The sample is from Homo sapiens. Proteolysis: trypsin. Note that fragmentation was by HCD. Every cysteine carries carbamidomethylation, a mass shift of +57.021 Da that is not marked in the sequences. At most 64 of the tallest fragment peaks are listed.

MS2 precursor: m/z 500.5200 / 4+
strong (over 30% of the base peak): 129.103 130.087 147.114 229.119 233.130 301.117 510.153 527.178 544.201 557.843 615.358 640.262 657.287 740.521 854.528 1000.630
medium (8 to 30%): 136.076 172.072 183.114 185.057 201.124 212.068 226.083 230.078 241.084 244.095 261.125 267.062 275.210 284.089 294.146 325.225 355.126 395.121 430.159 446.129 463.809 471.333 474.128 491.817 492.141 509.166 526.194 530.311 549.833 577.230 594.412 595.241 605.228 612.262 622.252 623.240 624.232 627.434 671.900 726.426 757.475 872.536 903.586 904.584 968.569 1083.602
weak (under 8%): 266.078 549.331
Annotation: 147.114 y1; 275.210 y2; 471.333 y4; 627.434 y5; 740.521 y6; 903.586 y7; 1000.630 y8; 557.843 y9++; 615.358 y10++; 671.900 y11++; 172.072 b2; 301.117 b3; 430.159 b4; 544.201 b5; 657.287 b6; 129.103 y1-H2O; 130.087 y1-NH3; 549.331 y9-NH3++; 284.089 b3-NH3; 526.194 b5-H2O; 527.178 b5-NH3; 640.262 b6-NH3; 201.124 int ID-CO; 226.083 int EN-H2O; 229.119 int ID; 230.078 int DN; 233.130 int PY-CO; 244.095 int EN; 261.125 int PY; 325.225 int PVK; 530.311 int PYLR; 136.076 immonium Y; 549.833 y9-NH3++ isotope; 904.584 y7 isotope
Top hit: NGEENIIDNPYLRPVKK (confidence 90%)
Modifications: none | Formula: C88H143N25O28 | Monoisotopic mass: 1998.0534 Da | Share of listed intensity explained: 67% | Cleavages seen: 14 of 16 | Protein match: Transcription initiation factor TFIID subunit 8 (TAF8, Q7Z7C8) | Location: 284-300 | Species: Homo sapiens | Stretches of unproven order: N1-G2, P14-V15